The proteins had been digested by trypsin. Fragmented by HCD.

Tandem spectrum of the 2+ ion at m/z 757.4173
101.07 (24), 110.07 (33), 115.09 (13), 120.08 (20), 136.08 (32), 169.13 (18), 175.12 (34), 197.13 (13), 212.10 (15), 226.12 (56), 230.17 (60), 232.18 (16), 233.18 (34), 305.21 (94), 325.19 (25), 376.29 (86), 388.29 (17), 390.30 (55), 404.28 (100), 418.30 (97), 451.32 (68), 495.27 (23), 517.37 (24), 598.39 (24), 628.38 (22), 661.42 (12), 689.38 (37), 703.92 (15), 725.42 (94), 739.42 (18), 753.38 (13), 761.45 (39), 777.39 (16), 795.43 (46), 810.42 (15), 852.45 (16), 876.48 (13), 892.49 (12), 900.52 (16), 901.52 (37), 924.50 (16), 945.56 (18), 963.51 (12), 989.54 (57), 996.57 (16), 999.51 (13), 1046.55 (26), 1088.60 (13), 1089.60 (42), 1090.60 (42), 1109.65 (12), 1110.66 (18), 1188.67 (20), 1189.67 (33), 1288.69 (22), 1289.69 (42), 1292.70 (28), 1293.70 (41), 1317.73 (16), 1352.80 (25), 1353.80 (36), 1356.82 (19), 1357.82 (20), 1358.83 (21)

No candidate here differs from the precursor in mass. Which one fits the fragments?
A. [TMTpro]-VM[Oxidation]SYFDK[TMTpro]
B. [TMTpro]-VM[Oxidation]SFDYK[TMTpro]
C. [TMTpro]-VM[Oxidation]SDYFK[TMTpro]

C. b and y ions matched to peaks: 4 for A, 4 for B and 7 for C.

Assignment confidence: 99%
Fragment annotation: 451.32 is y1, 598.39 is y2, 761.45 is y3, 876.48 is y4, 963.51 is y5, 404.28 is b1, 753.38 is b4, 1046.55 is y6-CH4SO, 689.38 is b4-CH4SO, 999.51 is b6-CH4SO, 376.29 is a1, 725.42 is precursor-CH4SO++, 120.08 is imm. F, 136.08 is imm. Y, 305.21 is cleaved tag
Further peaks fit a co-eluting peptide: [TMTpro]-VIGSLSNSK[TMTpro], 2+, precursor 756.97. Ions: 517.37 is b2, 661.42 is b4, 739.42 is y4, 996.57 is y7, 1109.65 is y8